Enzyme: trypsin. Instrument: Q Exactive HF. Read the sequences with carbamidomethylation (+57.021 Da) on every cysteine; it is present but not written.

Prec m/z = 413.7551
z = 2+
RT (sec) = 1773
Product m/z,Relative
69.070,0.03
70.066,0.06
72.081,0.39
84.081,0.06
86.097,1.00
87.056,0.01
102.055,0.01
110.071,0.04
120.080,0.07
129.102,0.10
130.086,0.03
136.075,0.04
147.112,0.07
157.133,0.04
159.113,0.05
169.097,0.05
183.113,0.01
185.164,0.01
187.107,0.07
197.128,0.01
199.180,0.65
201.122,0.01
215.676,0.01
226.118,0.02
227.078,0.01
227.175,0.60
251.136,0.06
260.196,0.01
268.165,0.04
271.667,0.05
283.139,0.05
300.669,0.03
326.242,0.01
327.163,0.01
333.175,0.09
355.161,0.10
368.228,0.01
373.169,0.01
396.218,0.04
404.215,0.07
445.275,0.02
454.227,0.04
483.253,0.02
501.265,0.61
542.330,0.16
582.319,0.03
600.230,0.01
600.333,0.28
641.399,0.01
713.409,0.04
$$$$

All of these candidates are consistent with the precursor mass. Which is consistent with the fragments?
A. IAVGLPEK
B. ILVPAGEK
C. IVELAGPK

Best fit: B
Matches among the b and y ions: 2 for A, 10 for B and 2 for C.

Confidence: 99%
What each peak is: 70.066 = Imm-P, 72.081 = Imm-V, 84.081 = Imm-K-17, 86.097 = Imm-L/I, 102.055 = Imm-E, 129.102 = y1-18, 130.086 = y1-17, 147.112 = y1, 169.097 = int(PA), 197.128 = int(VP), 199.180 = a2, 226.118 = int(PAG), 227.175 = b2, 251.136 = y5^2, 268.165 = int(VPA), 300.669 = y6^2, 326.242 = b3, 333.175 = y3, 355.161 = int(PAGE), 404.215 = y4, 483.253 = y5-18, 501.265 = y5, 582.319 = y6-18, 600.333 = y6, 713.409 = y7